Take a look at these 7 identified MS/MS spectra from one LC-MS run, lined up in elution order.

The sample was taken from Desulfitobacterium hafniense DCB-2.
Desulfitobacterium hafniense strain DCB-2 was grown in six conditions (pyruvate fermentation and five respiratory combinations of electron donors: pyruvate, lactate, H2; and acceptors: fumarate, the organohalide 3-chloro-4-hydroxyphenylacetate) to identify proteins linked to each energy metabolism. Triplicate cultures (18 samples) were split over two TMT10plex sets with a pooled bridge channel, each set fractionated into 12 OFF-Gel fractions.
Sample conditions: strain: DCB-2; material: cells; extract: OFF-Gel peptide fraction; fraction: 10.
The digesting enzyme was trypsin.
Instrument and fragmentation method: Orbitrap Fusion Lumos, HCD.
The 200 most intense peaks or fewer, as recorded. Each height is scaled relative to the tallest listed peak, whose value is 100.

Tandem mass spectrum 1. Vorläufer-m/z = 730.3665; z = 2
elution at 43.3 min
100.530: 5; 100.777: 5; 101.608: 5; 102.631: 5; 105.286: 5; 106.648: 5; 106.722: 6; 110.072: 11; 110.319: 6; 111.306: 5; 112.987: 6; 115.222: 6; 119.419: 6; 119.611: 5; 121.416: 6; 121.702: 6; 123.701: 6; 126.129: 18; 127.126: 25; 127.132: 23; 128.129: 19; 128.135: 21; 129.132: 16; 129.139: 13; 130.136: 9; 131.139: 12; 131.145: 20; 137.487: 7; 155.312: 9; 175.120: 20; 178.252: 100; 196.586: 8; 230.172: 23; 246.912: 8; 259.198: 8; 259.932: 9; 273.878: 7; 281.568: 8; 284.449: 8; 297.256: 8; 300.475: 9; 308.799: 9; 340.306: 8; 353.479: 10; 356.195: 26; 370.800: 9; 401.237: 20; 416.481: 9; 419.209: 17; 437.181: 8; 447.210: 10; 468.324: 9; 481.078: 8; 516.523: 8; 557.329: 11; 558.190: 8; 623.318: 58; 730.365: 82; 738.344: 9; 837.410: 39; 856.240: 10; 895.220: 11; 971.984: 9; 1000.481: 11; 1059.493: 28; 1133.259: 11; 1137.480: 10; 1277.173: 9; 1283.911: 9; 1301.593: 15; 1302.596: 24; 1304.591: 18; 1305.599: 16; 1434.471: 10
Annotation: y1 at 175.120, y5 at 623.318, y6 at 738.344, y9 at 1059.493, b2 at 401.237, b6 at 837.410, b6^2+ at 419.209, b7 at 1000.481, y3-17 at 356.195, a1 at 259.198, precursor^2+ at 730.365, int. PSHD at 437.181, imm(H) at 110.072, cleaved tag at 230.172, reporter ion at 126.129, reporter ion at 127.126, reporter ion at 127.132, reporter ion at 128.129, reporter ion at 128.135, reporter ion at 129.132, reporter ion at 129.139, reporter ion at 130.136, reporter ion at 131.139, reporter ion at 131.145
Proposed sequence: (tmt)-GNPSHDYSPTR
Assignment confidence: confident
Next best: -

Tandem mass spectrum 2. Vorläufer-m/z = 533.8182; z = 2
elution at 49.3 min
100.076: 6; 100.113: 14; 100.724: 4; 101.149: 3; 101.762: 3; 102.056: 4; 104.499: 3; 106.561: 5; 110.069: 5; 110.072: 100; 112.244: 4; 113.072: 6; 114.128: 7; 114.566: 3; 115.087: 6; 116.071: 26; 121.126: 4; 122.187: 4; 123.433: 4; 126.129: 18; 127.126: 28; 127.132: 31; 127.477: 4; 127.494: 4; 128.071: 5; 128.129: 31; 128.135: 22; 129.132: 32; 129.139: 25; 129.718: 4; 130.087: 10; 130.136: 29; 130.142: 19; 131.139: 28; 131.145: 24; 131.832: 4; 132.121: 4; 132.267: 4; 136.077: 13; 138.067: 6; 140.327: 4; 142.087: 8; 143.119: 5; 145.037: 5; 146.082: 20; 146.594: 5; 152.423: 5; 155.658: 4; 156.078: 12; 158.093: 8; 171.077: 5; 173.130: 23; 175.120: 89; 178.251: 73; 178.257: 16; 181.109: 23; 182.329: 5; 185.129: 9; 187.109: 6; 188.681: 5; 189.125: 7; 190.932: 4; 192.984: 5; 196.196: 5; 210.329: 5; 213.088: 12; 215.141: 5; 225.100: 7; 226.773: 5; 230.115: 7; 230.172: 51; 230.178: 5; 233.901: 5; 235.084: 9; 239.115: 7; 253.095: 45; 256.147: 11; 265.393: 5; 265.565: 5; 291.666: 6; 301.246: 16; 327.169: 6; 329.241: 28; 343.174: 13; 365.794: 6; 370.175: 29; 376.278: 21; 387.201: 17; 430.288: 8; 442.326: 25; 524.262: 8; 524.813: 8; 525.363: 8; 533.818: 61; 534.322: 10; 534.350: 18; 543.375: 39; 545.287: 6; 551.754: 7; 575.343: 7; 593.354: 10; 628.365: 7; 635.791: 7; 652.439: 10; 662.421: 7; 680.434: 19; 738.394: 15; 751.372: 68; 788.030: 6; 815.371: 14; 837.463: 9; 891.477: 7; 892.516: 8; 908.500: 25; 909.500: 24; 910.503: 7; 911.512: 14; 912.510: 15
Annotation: y1 at 175.120, y3 at 387.201, y4 at 524.262, y6 at 738.394, b1 at 329.241, b2 at 442.326, b3 at 543.375, b4 at 680.434, b6 at 892.516, y1-17 at 158.093, y3-17 at 370.175, b3-18 at 525.363, b4-18 at 662.421, a1 at 301.246, a4 at 652.439, precursor-18^2+ at 524.813, precursor^2+ at 533.818, imm(H) at 110.072, cleaved tag at 230.172, reporter ion at 126.129, reporter ion at 127.126, reporter ion at 127.132, reporter ion at 128.129, reporter ion at 128.135, reporter ion at 129.132, reporter ion at 129.139, reporter ion at 130.136, reporter ion at 130.142, reporter ion at 131.139, reporter ion at 131.145, precursor^2+ isotope at 534.322
Proposed sequence: (tmt)-VLTHPDR
Assignment confidence: probable
Next best: -

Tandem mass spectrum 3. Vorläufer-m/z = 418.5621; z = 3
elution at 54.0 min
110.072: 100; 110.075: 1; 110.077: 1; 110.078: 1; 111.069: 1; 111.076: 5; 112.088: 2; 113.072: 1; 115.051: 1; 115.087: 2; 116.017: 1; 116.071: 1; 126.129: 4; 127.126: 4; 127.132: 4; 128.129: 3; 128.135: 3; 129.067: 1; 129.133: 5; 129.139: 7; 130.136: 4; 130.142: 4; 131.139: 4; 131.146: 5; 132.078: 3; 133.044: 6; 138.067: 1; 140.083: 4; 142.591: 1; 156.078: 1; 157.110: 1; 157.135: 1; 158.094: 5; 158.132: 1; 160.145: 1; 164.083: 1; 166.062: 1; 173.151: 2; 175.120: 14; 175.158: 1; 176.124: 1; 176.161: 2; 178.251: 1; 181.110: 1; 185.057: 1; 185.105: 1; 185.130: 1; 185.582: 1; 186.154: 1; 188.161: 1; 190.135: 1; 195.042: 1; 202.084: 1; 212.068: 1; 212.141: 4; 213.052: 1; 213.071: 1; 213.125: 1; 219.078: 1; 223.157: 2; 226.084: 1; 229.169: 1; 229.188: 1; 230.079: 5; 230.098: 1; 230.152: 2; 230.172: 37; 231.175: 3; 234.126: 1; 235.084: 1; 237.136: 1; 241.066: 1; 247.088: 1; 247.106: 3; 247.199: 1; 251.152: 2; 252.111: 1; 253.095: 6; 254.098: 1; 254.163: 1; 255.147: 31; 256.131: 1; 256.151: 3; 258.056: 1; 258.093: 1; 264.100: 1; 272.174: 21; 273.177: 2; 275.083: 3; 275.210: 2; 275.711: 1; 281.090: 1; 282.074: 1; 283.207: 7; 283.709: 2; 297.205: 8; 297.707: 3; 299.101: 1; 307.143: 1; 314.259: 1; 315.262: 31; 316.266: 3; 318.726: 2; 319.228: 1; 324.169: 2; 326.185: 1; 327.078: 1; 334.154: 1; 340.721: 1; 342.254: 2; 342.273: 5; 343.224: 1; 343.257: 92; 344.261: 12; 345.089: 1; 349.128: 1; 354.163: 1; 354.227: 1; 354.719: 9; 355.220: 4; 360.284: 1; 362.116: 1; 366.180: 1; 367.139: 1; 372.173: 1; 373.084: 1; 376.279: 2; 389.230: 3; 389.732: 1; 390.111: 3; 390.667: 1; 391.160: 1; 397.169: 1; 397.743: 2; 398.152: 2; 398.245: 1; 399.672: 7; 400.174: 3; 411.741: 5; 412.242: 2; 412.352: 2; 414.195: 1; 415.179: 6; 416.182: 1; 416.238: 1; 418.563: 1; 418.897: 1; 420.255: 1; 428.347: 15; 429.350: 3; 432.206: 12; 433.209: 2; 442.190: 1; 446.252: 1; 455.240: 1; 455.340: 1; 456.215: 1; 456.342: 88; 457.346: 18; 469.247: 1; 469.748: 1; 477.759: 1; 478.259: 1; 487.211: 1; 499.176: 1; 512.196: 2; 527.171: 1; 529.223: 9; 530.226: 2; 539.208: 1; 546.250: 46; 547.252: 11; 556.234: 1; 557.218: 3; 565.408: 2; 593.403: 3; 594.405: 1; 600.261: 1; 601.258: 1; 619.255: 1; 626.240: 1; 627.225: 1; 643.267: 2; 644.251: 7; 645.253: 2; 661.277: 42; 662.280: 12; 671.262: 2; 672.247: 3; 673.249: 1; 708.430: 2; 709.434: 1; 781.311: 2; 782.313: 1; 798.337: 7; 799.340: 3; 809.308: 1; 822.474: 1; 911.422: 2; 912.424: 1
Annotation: y1 at 175.120, y2 at 272.174, y3 at 432.206, y4 at 546.250, y5 at 661.277, y6 at 798.337, y6^2+ at 399.672, y7 at 911.422, y7^2+ at 456.215, b1 at 343.257, b2 at 456.342, b3 at 593.403, b3^2+ at 297.205, b4 at 708.430, b4^2+ at 354.719, b5 at 822.474, b5^2+ at 411.741, y1-18 at 157.110, y1-17 at 158.094, y2-18 at 254.163, y2-17 at 255.147, y3-18 at 414.195, y3-17 at 415.179, y4-17 at 529.223, y5-18 at 643.267, y5-17 at 644.251, y6-17 at 781.311, y6-18^2+ at 390.667, y6-17^2+ at 391.160, a1 at 315.262, a2 at 428.347, a3 at 565.408, precursor^3+ at 418.563, int. DN-28 at 202.084, int. LH-28 at 223.157, int. DN at 230.079, int. C(cam)P-28 at 230.098, int. NC(cam)-28 at 247.088, int. LH at 251.152, int. HD at 253.095, int. C(cam)P at 258.093, int. NC(cam) at 275.083, int. LHD at 366.180, int. HDN at 367.139, int. DNC(cam) at 390.111, int. HDNC(cam) at 527.171, imm(H) at 110.072, imm(R-17) at 112.088, imm(C(cam)) at 133.044, cleaved tag at 230.172, reporter ion at 126.129, reporter ion at 127.126, reporter ion at 127.132, reporter ion at 128.129, reporter ion at 128.135, reporter ion at 129.133, reporter ion at 129.139, reporter ion at 130.136, reporter ion at 130.142, reporter ion at 131.139, reporter ion at 131.146, y1 isotope at 176.124, cleaved tag isotope at 231.175, int. HD isotope at 254.098, y2-17 isotope at 256.151, y2 isotope at 273.177, b3^2+ isotope at 297.707, a1 isotope at 316.266, b1 isotope at 344.261, b4^2+ isotope at 355.220, y6^2+ isotope at 400.174, b5^2+ isotope at 412.242, y3-17 isotope at 416.182, precursor^3+ isotope at 418.897, a2 isotope at 429.350, y3 isotope at 433.209, b2 isotope at 457.346, y4-17 isotope at 530.226, y4 isotope at 547.252, b3 isotope at 594.405, y5-17 isotope at 645.253, y5 isotope at 662.280, b4 isotope at 709.434, y6-17 isotope at 782.313, y6 isotope at 799.340, y7 isotope at 912.424
Proposed sequence: (tmt)-LLHDNC(cam)PR
Assignment confidence: confident
Next best: -

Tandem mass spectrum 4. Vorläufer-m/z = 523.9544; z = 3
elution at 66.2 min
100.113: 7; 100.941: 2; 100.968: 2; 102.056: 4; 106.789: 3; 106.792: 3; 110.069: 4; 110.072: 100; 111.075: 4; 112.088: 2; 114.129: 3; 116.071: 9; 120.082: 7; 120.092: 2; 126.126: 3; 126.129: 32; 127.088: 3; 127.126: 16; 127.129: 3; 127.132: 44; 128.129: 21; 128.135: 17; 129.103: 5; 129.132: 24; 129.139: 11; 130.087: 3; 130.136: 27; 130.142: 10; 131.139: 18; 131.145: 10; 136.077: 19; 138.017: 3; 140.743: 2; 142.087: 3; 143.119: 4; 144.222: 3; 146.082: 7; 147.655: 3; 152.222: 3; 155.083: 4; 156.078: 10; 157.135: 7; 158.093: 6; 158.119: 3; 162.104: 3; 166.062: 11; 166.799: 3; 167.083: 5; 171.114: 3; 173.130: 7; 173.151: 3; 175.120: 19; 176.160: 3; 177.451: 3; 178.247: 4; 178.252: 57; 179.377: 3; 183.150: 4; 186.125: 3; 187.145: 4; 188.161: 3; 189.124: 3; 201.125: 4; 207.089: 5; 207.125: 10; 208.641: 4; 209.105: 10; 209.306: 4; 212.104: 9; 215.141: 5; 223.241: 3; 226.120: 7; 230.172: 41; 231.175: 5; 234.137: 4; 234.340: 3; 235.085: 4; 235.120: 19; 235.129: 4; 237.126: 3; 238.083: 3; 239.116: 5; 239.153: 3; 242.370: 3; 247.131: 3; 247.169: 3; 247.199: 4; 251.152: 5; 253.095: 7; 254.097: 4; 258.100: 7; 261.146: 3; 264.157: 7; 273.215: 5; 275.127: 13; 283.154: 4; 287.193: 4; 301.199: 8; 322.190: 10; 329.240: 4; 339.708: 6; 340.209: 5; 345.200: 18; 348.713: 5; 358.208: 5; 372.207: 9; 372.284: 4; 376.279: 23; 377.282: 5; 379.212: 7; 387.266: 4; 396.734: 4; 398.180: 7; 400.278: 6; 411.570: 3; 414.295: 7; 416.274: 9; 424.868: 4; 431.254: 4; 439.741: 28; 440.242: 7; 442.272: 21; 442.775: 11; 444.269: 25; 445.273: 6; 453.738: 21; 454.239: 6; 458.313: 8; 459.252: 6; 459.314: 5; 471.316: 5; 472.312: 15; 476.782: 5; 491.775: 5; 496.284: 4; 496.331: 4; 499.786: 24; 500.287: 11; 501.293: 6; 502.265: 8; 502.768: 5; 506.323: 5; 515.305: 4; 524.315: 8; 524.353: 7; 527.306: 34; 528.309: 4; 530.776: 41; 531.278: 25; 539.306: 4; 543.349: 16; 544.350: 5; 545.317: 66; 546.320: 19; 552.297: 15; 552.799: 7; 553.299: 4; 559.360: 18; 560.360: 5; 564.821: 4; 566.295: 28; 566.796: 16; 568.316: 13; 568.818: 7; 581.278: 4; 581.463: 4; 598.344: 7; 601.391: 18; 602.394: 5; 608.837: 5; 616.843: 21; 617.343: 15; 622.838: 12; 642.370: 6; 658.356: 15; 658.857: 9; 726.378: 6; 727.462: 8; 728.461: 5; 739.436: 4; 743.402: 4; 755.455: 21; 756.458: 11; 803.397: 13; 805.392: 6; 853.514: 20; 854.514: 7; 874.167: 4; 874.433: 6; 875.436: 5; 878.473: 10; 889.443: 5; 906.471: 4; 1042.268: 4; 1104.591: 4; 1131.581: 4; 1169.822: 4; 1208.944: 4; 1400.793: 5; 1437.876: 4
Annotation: y1 at 175.120, y4 at 458.313, y5 at 559.360, y6^2+ at 348.713, b1 at 287.193, b2 at 400.278, b6 at 803.397, b7 at 874.433, y1-17 at 158.093, y6-18^2+ at 339.708, a2 at 372.284, imm(H) at 110.072, imm(R-17) at 112.088, cleaved tag at 230.172, reporter ion at 126.126, reporter ion at 126.129, reporter ion at 127.126, reporter ion at 127.129, reporter ion at 127.132, reporter ion at 128.129, reporter ion at 128.135, reporter ion at 129.132, reporter ion at 129.139, reporter ion at 130.136, reporter ion at 130.142, reporter ion at 131.139, reporter ion at 131.145, imm(H) isotope at 111.075, cleaved tag isotope at 231.175, y6-18^2+ isotope at 340.209, y4 isotope at 459.314, y5 isotope at 560.360, b7 isotope at 875.436
Proposed sequence: (tmt)-GIC(cam)GADAHTIVAR
Assignment confidence: confident
Next best: -

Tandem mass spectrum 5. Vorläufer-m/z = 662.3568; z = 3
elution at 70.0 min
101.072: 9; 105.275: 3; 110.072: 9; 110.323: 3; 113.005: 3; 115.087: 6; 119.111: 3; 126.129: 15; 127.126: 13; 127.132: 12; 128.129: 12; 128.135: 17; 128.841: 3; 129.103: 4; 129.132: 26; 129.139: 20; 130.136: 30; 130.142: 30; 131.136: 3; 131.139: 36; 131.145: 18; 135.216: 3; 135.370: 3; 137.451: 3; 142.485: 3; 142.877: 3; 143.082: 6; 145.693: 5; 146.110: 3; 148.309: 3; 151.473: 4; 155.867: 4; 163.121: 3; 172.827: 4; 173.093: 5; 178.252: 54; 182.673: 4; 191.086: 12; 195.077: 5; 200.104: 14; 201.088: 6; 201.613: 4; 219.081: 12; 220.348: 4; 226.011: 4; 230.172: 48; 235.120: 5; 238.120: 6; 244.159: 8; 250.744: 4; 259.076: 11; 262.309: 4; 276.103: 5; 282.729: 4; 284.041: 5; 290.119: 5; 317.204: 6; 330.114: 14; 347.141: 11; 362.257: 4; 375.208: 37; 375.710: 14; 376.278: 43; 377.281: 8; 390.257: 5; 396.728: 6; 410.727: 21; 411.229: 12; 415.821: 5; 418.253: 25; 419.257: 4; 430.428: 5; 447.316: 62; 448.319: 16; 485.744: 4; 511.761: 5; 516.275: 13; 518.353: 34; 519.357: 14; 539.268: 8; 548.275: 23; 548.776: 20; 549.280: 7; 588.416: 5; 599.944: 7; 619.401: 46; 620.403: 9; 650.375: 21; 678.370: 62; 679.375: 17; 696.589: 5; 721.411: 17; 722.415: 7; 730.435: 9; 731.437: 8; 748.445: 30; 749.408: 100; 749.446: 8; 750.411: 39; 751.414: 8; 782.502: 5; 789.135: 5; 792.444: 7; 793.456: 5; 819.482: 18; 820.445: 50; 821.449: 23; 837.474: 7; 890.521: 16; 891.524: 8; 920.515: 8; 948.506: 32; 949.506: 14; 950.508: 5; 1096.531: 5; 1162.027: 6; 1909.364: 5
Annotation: y1 at 376.278, y2 at 447.316, y3 at 518.353, y4 at 619.401, y5 at 748.445, y6 at 819.482, y7 at 890.521, b1 at 317.204, b2 at 418.253, b4 at 678.370, b5 at 749.408, b6 at 820.445, b7 at 948.506, y5-18 at 730.435, a2 at 390.257, a4 at 650.375, a5 at 721.411, a7 at 920.515, int. AA-28 at 115.087, int. AA at 143.082, int. TA at 173.093, int. M(ox)A-28 at 191.086, int. AQ at 200.104, int. AE at 201.088, int. M(ox)A at 219.081, int. QM(ox) at 276.103, int. M(ox)AA at 290.119, int. AQM(ox) at 347.141, imm(Q) at 101.072, cleaved tag at 230.172, reporter ion at 126.129, reporter ion at 127.126, reporter ion at 127.132, reporter ion at 128.129, reporter ion at 128.135, reporter ion at 129.132, reporter ion at 129.139, reporter ion at 130.136, reporter ion at 130.142, reporter ion at 131.136, reporter ion at 131.139, reporter ion at 131.145, y1 isotope at 377.281, b2 isotope at 419.257, y2 isotope at 448.319, y3 isotope at 519.357, y4 isotope at 620.403, b4 isotope at 679.375, a5 isotope at 722.415, y5-18 isotope at 731.437, y5 isotope at 749.446, b5 isotope at 750.411, b5 2nd isotope at 751.414, b6 isotope at 821.449, y7 isotope at 891.524, b7 isotope at 949.506, b7 2nd isotope at 950.508
Proposed sequence: (tmt)-STPYAAQM(ox)AAETAAK(tmt)
Assignment confidence: confident
Next best: -

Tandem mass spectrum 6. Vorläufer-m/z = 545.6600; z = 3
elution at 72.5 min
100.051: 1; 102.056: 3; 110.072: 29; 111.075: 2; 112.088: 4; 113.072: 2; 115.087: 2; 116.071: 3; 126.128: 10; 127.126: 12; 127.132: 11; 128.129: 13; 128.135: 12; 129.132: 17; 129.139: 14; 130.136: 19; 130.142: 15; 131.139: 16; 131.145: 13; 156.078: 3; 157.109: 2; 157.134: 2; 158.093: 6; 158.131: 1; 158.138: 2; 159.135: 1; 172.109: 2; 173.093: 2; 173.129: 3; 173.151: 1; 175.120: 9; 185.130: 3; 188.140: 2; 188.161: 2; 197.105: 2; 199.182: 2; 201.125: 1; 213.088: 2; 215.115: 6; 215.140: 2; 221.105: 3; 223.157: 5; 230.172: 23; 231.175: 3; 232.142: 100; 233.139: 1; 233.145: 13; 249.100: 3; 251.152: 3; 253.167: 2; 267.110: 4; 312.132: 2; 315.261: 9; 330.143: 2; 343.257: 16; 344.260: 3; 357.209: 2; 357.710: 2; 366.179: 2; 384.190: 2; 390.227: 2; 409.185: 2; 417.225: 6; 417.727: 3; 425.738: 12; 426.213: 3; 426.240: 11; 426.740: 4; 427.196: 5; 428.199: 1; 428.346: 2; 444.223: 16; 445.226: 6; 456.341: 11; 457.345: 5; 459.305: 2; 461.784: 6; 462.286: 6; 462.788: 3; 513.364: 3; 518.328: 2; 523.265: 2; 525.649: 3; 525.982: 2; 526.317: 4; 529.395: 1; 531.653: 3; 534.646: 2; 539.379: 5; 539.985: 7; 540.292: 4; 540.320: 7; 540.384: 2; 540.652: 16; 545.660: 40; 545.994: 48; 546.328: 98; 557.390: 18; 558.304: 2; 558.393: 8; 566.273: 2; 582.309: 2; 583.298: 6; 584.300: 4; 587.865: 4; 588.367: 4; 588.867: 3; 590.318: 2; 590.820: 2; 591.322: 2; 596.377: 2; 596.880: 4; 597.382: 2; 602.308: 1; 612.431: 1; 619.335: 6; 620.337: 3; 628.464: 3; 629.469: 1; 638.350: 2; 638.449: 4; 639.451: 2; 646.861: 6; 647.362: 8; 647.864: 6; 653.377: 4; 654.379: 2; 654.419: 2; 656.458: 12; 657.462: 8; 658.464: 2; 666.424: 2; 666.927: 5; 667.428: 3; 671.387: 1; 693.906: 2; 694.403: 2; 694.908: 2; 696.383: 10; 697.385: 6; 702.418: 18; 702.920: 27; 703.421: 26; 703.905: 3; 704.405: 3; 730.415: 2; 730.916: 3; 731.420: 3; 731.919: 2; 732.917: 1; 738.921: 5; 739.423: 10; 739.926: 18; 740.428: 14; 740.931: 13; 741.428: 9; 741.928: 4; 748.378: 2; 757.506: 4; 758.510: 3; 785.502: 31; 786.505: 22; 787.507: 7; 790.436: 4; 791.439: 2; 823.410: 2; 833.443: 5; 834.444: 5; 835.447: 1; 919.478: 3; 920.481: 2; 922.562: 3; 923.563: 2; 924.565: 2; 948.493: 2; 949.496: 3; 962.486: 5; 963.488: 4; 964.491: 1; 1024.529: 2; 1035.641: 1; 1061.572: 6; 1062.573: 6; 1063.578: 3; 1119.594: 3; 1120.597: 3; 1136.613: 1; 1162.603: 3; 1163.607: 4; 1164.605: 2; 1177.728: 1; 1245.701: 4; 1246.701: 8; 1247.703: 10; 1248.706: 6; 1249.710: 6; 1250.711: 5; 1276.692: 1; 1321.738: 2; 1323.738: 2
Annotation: y1 at 175.120, y2 at 232.142, y4 at 444.223, y6^2+ at 357.209, y7^2+ at 425.738, y10^2+ at 590.318, y11^2+ at 646.861, b1 at 343.257, b2 at 456.341, b3 at 557.390, b4 at 656.458, b5 at 785.502, b6 at 922.562, b6^2+ at 461.784, b7 at 1035.641, b7^2+ at 518.328, b8^2+ at 596.377, b10^2+ at 702.418, y1-18 at 157.109, y1-17 at 158.093, y2-17 at 215.115, y3-17 at 330.143, y4-18 at 426.213, y4-17 at 427.196, y5-18 at 582.309, y5-17 at 583.298, y6-17 at 696.383, y7-17 at 833.443, y7-17^2+ at 417.225, y8-17 at 962.486, y10-17 at 1162.603, y11-17^2+ at 638.350, b3-18 at 539.379, b4-18 at 638.449, b8-17^2+ at 587.865, b10-17^2+ at 693.906, a1 at 315.261, a2 at 428.346, a3 at 529.395, a4 at 628.464, a5 at 757.506, precursor-17^3+ at 539.985, precursor^3+ at 545.660, int. TV-28 at 173.129, int. TV at 201.125, int. PD at 213.088, int. IT at 215.140, int. HI-28 at 223.157, int. EH-18 at 249.100, int. HI at 251.152, int. EH at 267.110, int. VEH at 366.179, imm(E) at 102.056, imm(H) at 110.072, imm(R-17) at 112.088, cleaved tag at 230.172, reporter ion at 126.128, reporter ion at 127.126, reporter ion at 127.132, reporter ion at 128.129, reporter ion at 128.135, reporter ion at 129.132, reporter ion at 129.139, reporter ion at 130.136, reporter ion at 130.142, reporter ion at 131.139, reporter ion at 131.145, imm(H) isotope at 111.075, cleaved tag isotope at 231.175, y2 isotope at 233.145, b1 isotope at 344.260, y6^2+ isotope at 357.710, y7-17^2+ isotope at 417.727, y7^2+ isotope at 426.240, y7^2+ 2nd isotope at 426.740, y4-17 isotope at 428.199, y4 isotope at 445.226, b2 isotope at 457.345, b6^2+ isotope at 462.286, b6^2+ 2nd isotope at 462.788, precursor-17^3+ isotope at 540.320, precursor^3+ isotope at 545.994, b3 isotope at 558.393, y5-17 isotope at 584.300, b8-17^2+ isotope at 588.367, b8-17^2+ 2nd isotope at 588.867, y10^2+ isotope at 590.820, y10^2+ 2nd isotope at 591.322, a4 isotope at 629.469, b4-18 isotope at 639.451, y11^2+ isotope at 647.362, y11^2+ 2nd isotope at 647.864, b4 isotope at 657.462, b4 2nd isotope at 658.464, b10-17^2+ isotope at 694.403, b10-17^2+ 2nd isotope at 694.908, y6-17 isotope at 697.385, b10^2+ isotope at 702.920, b10^2+ 2nd isotope at 703.421, a5 isotope at 758.510, b5 isotope at 786.505, b5 2nd isotope at 787.507, y7-17 isotope at 834.444, y7-17 2nd isotope at 835.447, b6 isotope at 923.563, b6 2nd isotope at 924.565, y8-17 isotope at 963.488, y8-17 2nd isotope at 964.491, y10-17 isotope at 1163.607, y10-17 2nd isotope at 1164.605
Proposed sequence: (tmt)-LITVEHIRPDGR
Assignment confidence: confident
Next best: -

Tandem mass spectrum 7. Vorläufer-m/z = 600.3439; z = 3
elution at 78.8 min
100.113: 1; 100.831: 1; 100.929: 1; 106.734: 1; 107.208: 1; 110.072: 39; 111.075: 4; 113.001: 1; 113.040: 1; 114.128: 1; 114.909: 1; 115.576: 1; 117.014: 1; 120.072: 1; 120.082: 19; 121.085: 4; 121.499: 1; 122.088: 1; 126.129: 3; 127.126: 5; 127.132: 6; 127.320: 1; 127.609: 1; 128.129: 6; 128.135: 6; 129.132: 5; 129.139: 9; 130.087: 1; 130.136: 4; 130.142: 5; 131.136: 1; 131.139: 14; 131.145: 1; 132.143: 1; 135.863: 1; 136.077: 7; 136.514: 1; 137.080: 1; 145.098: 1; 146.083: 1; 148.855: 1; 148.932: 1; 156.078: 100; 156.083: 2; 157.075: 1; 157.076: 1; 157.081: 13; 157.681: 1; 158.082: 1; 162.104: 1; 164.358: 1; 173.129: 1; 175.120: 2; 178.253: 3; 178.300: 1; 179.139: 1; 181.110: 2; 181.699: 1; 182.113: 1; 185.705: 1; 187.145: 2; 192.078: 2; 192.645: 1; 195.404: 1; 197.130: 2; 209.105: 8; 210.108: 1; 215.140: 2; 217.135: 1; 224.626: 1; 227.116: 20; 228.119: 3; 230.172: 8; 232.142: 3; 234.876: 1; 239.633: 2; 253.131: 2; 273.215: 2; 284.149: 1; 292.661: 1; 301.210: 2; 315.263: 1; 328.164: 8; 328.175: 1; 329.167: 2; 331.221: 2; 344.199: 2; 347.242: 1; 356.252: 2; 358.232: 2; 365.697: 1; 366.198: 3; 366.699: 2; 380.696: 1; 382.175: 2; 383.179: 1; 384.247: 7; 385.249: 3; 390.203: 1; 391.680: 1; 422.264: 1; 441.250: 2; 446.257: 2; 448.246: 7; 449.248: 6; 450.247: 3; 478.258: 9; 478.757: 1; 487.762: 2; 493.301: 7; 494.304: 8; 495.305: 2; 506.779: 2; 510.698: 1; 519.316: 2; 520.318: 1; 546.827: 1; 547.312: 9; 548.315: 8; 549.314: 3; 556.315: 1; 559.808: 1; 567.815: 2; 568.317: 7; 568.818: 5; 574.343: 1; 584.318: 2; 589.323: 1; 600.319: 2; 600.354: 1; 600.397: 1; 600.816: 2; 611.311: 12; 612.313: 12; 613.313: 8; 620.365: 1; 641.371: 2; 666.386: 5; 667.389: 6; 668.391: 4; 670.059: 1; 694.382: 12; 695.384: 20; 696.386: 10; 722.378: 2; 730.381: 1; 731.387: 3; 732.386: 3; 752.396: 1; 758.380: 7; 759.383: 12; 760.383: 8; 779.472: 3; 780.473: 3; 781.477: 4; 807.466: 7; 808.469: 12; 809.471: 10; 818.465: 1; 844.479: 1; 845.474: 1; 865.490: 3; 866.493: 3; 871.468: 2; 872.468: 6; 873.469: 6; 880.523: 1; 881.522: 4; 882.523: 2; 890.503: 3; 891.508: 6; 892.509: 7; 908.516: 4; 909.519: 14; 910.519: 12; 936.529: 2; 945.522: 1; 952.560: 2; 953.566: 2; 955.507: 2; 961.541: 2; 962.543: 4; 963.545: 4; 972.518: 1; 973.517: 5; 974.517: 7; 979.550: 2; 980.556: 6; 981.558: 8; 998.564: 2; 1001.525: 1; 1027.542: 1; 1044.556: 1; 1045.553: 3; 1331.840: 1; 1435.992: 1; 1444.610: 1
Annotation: y1 at 175.120, y2 at 232.142, y8 at 844.479, y9 at 981.558, b3 at 620.365, b5 at 818.465, b6^2+ at 478.258, b7^2+ at 506.779, y5-17 at 556.315, imm(H) at 110.072, imm(Y) at 136.077, cleaved tag at 230.172, reporter ion at 126.129, reporter ion at 127.126, reporter ion at 127.132, reporter ion at 128.129, reporter ion at 128.135, reporter ion at 129.132, reporter ion at 129.139, reporter ion at 130.136, reporter ion at 130.142, reporter ion at 131.136, reporter ion at 131.139, reporter ion at 131.145, imm(H) isotope at 111.075, reporter ion isotope at 132.143, imm(Y) isotope at 137.080, b6^2+ isotope at 478.757
Proposed sequence: (tmt)-VYQPTHGTILLDGR
Assignment confidence: probable
Next best: -